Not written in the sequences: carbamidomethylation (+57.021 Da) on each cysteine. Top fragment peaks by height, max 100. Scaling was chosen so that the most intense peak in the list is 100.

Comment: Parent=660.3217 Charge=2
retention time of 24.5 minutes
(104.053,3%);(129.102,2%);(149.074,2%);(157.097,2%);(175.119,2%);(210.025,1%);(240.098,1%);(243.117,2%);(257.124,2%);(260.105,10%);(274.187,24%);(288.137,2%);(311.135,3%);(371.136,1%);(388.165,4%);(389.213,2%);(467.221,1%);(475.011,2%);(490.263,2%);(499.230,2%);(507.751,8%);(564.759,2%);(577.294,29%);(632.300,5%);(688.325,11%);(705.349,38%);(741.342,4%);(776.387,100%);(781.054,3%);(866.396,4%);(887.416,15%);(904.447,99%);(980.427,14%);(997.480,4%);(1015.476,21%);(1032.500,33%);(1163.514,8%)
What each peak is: 104.053 -> immonium M | 129.102 -> a_2 | 157.097 -> b_2 | 175.119 -> y_1 | 257.124 -> int(QQ) | 260.105 -> int(MQ) | 274.187 -> y_2 | 288.137 -> b_3 | 388.165 -> int(MQQ) | 389.213 -> y_3 | 490.263 -> y_4 | 507.751 -> y_9-18^2+ | 577.294 -> y_5 | 688.325 -> y_6-17 | 705.349 -> y_6 | 776.387 -> y_7 | 887.416 -> y_8-17 | 904.447 -> y_8 | 1015.476 -> y_9-17 | 1032.500 -> y_9
Proposed peptide: GVMQQAQSTDVR (99%)
PTMs: none; Theoretical neutral mass: 1318.6299 Da; Intensity explained: 88%; Cleavages seen: 10 of 11; Observed mass: 1318.629 Da; Residues the ladder does not order: G1-V2

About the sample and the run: Cleaved with trypsin. The data come from Q Exactive.